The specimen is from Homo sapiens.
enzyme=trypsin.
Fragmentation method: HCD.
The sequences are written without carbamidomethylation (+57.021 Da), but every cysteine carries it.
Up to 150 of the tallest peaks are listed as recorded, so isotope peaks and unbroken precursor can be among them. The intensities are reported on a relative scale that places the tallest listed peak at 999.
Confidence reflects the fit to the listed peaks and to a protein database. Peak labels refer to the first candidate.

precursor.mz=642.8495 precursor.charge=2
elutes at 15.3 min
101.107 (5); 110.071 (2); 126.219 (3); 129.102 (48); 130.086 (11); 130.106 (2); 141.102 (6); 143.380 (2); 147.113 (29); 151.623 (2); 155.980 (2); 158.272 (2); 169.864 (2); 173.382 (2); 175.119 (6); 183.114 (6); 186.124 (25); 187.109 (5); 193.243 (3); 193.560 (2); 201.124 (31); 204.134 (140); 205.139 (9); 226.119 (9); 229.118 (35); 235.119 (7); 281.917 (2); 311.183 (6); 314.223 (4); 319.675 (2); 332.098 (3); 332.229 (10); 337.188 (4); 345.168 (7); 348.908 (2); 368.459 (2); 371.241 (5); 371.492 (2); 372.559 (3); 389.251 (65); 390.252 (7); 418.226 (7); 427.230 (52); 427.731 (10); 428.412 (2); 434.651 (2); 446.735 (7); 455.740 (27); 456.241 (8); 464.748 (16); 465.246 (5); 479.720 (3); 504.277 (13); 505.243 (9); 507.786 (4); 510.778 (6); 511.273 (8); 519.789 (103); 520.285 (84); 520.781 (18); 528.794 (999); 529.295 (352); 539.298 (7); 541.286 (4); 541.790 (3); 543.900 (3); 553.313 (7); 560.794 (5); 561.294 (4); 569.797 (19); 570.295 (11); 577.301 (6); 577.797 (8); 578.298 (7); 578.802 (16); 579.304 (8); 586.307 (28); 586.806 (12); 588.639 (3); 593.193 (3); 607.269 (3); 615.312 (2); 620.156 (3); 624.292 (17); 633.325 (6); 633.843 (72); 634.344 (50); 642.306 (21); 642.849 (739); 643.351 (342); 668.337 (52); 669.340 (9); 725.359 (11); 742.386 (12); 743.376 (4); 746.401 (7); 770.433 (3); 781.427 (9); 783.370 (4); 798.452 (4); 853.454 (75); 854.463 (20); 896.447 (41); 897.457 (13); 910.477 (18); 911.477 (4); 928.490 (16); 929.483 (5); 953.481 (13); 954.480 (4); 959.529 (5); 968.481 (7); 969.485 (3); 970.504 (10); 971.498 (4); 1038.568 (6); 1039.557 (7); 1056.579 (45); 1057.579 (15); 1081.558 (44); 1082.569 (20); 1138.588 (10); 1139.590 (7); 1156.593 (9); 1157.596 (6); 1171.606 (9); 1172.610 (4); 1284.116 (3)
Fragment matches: y1 +K (147.113), y2 +G (204.134), y3 +K (332.229), y4 +G (389.251), y5 +D (504.277), y6 +E (633.325), y7 +I (746.401), y9 +GR (959.529), y10 +P (1056.579), y10 2+ (528.794), y11 +D (1171.606), y11 2+ (586.307), b2 +LD (229.118), b5 +PGR (539.298), b7 +IE (781.427), b8 +D (896.447), b10 +GK (1081.558), b10 2+ (541.286), b11 +G (1138.588), b11 2+ (569.797), y1-H2O (129.102), y1-NH3 (130.086), y2-H2O (186.124), y2-NH3 (187.109), y4-H2O (371.241), y6-H2O (615.312), y10-H2O (1038.568), y10-NH3 (1039.557), y10-H2O 2+ (519.789), y11-H2O 2+ (577.301), y11-NH3 2+ (577.797), b11-H2O 2+ (560.794), a2 (201.124), precursor-H2O 2+ (633.843), precursor 2+ (642.849), int. PGR (311.183), int. PGRIE (553.313), int. PGRIED (668.337), imm K (101.107), y1-H2O 13C (130.106), y2 13C (205.139), y4 13C (390.252), y10 2+ 13C (529.295), b10 2+ 13C (541.790), b11-H2O 2+ 13C (561.294), b11 2+ 13C (570.295), y11-NH3 2+ 13C (578.298), y11 2+ 13C (586.806), precursor-H2O 2+ 13C (634.344), precursor 2+ 13C (643.351), int. PGRIED 13C (669.340), b8 13C (897.457), y10 13C (1057.579), b10 13C (1082.569), b11 13C (1139.590), y11 13C (1172.610)
Possible identities: {"LDPGRIEDGKGK": "confident, 99%"}
Chemical formula: C54H93N17O19 | Theoretical neutral mass: 1283.6834 Da | Precursor error: +0.8 ppm | Matched intensity: 84% | Cleavages seen: 10 of 11 | Taxon: Homo sapiens | Precursor neutral mass: 1283.684 Da | Order not fixed by the main ion series: G4-R5